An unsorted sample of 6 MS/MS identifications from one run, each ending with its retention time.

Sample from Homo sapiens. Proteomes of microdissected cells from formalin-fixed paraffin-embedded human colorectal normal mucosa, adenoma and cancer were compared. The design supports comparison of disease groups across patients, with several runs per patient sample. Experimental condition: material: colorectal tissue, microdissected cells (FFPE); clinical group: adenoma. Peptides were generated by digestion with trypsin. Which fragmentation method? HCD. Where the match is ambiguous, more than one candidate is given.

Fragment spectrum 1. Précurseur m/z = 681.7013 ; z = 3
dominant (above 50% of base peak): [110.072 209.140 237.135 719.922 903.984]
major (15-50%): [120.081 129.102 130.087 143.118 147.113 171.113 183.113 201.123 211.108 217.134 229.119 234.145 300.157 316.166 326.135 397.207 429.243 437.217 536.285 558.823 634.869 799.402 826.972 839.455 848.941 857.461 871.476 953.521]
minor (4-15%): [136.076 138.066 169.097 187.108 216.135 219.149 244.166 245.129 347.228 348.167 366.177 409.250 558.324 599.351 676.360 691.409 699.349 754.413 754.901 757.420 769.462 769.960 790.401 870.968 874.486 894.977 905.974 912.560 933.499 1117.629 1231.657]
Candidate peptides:
1. HVEAVYIDIADRSQVLSK (99%)
Marked peaks: 147.113 -> y1; 234.145 -> y2; 347.228 -> y3; 409.250 -> y7++; 558.823 -> y10++; 1231.657 -> y11; 754.413 -> y13++; 839.455 -> y15++; 903.984 -> y16++; 953.521 -> y17++; 237.135 -> b2; 366.177 -> b3; 437.217 -> b4; 536.285 -> b5; 699.349 -> b6; 799.402 -> b14++; 848.941 -> b15++; 129.102 -> y1-H2O; 130.087 -> y1-NH3; 216.135 -> y2-H2O; 894.977 -> y16-H2O++; 348.167 -> b3-H2O; 790.401 -> b14-H2O++; 209.140 -> a2; 143.118 -> internal AV-CO; 171.113 -> internal AV; 183.113 -> internal LS-H2O; 201.123 -> internal LS; 211.108 -> internal VE-H2O; 229.119 -> internal VE; 300.157 -> internal VEA; 110.072 -> imm. H; 136.076 -> imm. Y
Retention time: 191.6 min

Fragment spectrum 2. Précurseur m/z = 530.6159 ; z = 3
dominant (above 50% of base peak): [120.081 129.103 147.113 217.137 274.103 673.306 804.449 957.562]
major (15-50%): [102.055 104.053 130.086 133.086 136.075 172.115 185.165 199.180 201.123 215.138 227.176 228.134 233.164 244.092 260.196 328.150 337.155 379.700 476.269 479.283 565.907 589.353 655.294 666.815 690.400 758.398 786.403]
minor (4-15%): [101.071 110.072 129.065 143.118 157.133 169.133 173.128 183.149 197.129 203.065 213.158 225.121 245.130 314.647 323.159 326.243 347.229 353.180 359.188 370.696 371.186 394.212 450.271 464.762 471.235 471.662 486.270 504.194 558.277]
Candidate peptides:
1. DWRQSINTIESLK (99%)
Marked peaks: 147.113 -> y1; 260.196 -> y2; 347.229 -> y3; 476.269 -> y4; 589.353 -> y5; 690.400 -> y6; 804.449 -> y7; 673.306 -> b5; 337.155 -> b5++; 786.403 -> b6; 129.103 -> y1-H2O; 130.086 -> y1-NH3; 394.212 -> y7-NH3++; 450.271 -> y8-H2O++; 655.294 -> b5-H2O; 328.150 -> b5-H2O++; 758.398 -> a6; 558.277 -> internal WRQS; 101.071 -> imm. Q; 102.055 -> imm. E
Retention time: 157.5 min

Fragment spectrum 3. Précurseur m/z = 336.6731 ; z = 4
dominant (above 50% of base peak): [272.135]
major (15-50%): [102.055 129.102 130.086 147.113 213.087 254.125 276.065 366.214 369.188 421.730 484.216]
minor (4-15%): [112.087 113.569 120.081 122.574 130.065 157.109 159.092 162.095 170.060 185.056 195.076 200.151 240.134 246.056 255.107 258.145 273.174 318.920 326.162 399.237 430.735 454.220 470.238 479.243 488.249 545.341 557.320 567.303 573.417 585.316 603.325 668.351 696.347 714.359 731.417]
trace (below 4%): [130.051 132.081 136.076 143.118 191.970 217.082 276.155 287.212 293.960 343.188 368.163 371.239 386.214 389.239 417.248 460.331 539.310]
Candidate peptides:
1. RDPDEWRLEK (99%)
Marked peaks: 147.113 -> y1; 276.155 -> y2; 389.239 -> y3; 545.341 -> y4; 273.174 -> y4++; 731.417 -> y5; 366.214 -> y5++; 430.735 -> y6++; 488.249 -> y7++; 272.135 -> b2; 369.188 -> b3; 484.216 -> b4; 129.102 -> y1-H2O; 130.086 -> y1-NH3; 258.145 -> y2-H2O; 421.730 -> y6-H2O++; 479.243 -> y7-H2O++; 254.125 -> b2-H2O; 255.107 -> b2-NH3; 213.087 -> internal DP; 343.188 -> internal WR; 399.237 -> internal RLE; 585.316 -> internal EWRL; 102.055 -> imm. E; 112.087 -> imm. R-NH3; 159.092 -> imm. W
Retention time: 61.0 min

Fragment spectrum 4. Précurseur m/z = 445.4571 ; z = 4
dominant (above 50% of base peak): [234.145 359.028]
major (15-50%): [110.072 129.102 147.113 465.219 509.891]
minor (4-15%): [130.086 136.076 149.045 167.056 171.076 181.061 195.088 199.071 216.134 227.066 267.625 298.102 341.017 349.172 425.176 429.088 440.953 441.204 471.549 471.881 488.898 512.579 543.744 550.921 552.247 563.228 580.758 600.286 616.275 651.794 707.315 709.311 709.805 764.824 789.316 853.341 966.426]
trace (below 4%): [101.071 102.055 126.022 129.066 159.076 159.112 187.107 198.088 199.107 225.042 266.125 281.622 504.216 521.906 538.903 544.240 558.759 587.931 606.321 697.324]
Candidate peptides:
1. QDAAGHIERHAEDDSK (99%)
Marked peaks: 147.113 -> y1; 234.145 -> y2; 349.172 -> y3; 543.744 -> y9++; 600.286 -> y10++; 697.324 -> y12++; 465.219 -> y12+++; 488.898 -> y13+++; 512.579 -> y14+++; 550.921 -> y15+++; 129.102 -> y1-H2O; 130.086 -> y1-NH3; 216.134 -> y2-H2O; 227.066 -> b2-NH3; 298.102 -> b3-NH3; 425.176 -> b5-H2O; 281.622 -> b6-H2O++; 707.315 -> b13-NH3++; 764.824 -> b14-NH3++; 101.071 -> a1; 440.953 -> precursor-H2O++++; 441.204 -> precursor-NH3++++; 129.066 -> internal AG; 195.088 -> internal GH; 266.125 -> internal AGH; 102.055 -> imm. E; 110.072 -> imm. H
Retention time: 30.4 min

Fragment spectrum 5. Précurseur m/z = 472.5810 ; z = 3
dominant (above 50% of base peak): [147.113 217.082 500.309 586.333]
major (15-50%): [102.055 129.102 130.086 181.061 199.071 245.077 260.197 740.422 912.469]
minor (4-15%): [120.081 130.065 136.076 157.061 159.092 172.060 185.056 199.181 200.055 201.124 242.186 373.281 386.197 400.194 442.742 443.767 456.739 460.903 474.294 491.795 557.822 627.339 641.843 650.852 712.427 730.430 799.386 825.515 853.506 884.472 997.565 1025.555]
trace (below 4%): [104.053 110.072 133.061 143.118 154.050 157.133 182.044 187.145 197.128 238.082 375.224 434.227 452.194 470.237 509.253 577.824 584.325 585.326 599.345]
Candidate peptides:
1. DEGDLRNGWLIK (99%)
Marked peaks: 147.113 -> y1; 260.197 -> y2; 373.281 -> y3; 187.145 -> y3++; 730.430 -> y6; 443.767 -> y7++; 500.309 -> y8++; 557.822 -> y9++; 586.333 -> y10++; 650.852 -> y11++; 245.077 -> b2; 129.102 -> y1-H2O; 130.086 -> y1-NH3; 242.186 -> y2-H2O; 491.795 -> y8-NH3++; 577.824 -> y10-NH3++; 641.843 -> y11-H2O++; 217.082 -> a2; 102.055 -> imm. E; 159.092 -> imm. W
Retention time: 126.9 min

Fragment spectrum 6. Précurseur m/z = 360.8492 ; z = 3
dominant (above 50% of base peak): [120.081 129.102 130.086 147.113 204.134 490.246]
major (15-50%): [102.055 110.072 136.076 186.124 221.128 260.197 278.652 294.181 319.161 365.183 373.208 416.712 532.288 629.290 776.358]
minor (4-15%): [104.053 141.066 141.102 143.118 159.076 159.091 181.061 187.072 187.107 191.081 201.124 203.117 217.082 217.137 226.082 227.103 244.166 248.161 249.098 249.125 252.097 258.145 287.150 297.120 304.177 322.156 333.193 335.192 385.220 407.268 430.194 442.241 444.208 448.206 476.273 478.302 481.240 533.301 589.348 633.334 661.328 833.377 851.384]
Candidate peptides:
1. TFRLDEDGK (99%)
Marked peaks: 147.113 -> y1; 204.134 -> y2; 319.161 -> y3; 448.206 -> y4; 416.712 -> y7++; 490.246 -> y8++; 249.125 -> b2; 203.117 -> b3++; 633.334 -> b5; 129.102 -> y1-H2O; 130.086 -> y1-NH3; 186.124 -> y2-H2O; 187.107 -> y2-NH3; 430.194 -> y4-H2O; 481.240 -> y8-H2O++; 221.128 -> a2; 385.220 -> internal RLD; 532.288 -> internal FRLD; 102.055 -> imm. E; 120.081 -> imm. F
Retention time: 56.1 min